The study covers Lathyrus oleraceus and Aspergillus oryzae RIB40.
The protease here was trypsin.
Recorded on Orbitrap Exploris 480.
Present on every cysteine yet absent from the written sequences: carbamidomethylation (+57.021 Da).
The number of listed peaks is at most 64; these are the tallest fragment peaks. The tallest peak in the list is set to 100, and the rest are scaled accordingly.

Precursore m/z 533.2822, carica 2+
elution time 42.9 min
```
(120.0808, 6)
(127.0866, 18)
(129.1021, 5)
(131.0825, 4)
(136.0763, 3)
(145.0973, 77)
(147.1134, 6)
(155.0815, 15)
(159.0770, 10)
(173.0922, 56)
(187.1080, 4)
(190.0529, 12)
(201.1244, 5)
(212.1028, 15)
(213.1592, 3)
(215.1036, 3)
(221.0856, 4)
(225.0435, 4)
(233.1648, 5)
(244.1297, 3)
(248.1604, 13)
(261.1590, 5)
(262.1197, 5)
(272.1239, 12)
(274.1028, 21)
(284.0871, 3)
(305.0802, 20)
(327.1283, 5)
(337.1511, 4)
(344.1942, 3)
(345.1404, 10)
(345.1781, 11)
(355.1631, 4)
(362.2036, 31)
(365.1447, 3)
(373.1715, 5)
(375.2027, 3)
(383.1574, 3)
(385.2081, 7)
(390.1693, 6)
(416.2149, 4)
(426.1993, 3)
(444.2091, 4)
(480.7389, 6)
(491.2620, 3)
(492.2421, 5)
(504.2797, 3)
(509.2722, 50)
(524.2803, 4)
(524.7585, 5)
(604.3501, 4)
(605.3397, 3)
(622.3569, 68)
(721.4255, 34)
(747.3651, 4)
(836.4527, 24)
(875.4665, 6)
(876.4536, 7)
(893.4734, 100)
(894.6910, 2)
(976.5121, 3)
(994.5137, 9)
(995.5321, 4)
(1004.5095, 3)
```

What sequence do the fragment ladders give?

The precursor is at m/z 533.2822, its charge is 2+, and its neutral mass is 1064.550 Da.

The y ladder begins at 19.018 (water plus a proton) and is read from the C-terminus:
y1 147.1134: +128.0956 = K
y2 248.1604: +101.0470 = T
y3 362.2036: +114.0432 = N
y4 509.2722: +147.0686 = F
y5 622.3569: +113.0847 = L/I
y6 721.4255: +99.0686 = V
y7 836.4527: +115.0272 = D
y8 893.4734: +57.0207 = G
y9 994.5137: +101.0403 = T
From the final y ion to the whole peptide (MH+): 71.04 = A

b series | from N-terminus | start H+ (1.007):
b2 173.0922: +172.0849 = a gap that could be A + T
b4 345.1404: +172.0482 = a gap that could be D + G
b5 444.2091: +99.0687 = V

The peptide in the match is ATGDVLFNTK, at 1064.550 Da by calculation. The masses do not tell L from I, so that choice is not read from the ladders.

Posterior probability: 99%
Fragment ions:
120.0808  Imm-F
129.1021  y1-H2O
131.0825  internal TG-CO
145.0973  a2
147.1134  y1
155.0815  b2-H2O
159.0770  internal TG
173.0922  b2
187.1080  internal DV-CO
212.1028  b3-H2O
213.1592  internal VL
215.1036  internal DV
233.1648  internal LF-CO
248.1604  y2
261.1590  internal LF
262.1197  internal FN
272.1239  internal GDV
274.1028  internal TGD
327.1283  b4-H2O
344.1942  y3-H2O
345.1404  b4
345.1781  y3-NH3
362.2036  y3
373.1715  internal TGDV
375.2027  internal LFN
385.2081  internal GDVL
416.2149  a5
426.1993  b5-H2O
444.2091  b5
491.2620  y4-H2O
492.2421  y4-NH3
509.2722  y4
524.2803  prec-H2O++
604.3501  y5-H2O
622.3569  y5
721.4255  y6
836.4527  y7
875.4665  y8-H2O
876.4536  y8-NH3
893.4734  y8
976.5121  y9-H2O
994.5137  y9